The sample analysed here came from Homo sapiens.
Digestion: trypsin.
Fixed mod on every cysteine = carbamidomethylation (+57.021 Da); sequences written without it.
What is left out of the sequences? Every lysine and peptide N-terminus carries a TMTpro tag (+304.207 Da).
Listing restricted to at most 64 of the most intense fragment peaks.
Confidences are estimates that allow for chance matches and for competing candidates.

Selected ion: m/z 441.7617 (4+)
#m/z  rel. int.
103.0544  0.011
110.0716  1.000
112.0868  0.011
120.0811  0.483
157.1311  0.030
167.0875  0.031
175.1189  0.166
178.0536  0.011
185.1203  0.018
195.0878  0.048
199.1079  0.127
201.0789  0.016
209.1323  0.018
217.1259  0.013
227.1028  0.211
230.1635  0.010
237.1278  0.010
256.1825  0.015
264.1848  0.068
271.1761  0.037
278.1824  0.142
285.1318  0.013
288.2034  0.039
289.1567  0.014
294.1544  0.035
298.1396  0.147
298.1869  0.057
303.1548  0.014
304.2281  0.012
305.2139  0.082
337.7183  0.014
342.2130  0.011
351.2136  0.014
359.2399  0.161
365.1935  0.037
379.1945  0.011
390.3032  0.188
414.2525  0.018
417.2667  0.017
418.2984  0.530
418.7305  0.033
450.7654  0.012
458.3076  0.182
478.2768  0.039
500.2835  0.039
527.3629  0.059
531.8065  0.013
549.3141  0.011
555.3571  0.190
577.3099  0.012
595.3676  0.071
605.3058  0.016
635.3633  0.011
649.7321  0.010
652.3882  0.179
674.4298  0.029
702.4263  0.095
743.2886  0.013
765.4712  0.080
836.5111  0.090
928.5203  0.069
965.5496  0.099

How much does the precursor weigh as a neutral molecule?
Take the m/z, subtract 1.00728, multiply what remains by 4, and you get 1763.018 Da.

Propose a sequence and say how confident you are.
IHFPEALGHVALR
Confidence: near certain, 99%

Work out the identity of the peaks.
110.07 imm. H; 112.09 imm. R-NH3; 120.08 imm. F; 175.12 y1; 195.09 internal GH; 199.11 internal PE-CO; 227.10 internal PE; 271.18 y2-NH3; 278.18 b2^2; 285.13 internal HF; 288.20 y2; 294.15 internal GHV; 298.14 internal PEA; 298.19 y5^2; 305.21 cleaved tag; 342.21 y3-NH3; 359.24 y3; 365.19 internal GHVA; 390.30 a1; 418.30 b1; 458.31 y4; 500.28 b6^2; 527.36 a2; 531.81 y10^2; 555.36 b2; 595.37 y5; 605.31 internal PEALGH; 635.36 y6-NH3; 652.39 y6; 674.43 a3; 702.43 b3; 765.47 y7; 836.51 y8; 928.52 b5; 965.55 y9

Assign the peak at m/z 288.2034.
The signal at m/z 288.2034 is annotated y2: the last 2 residues (LR), charge 1+.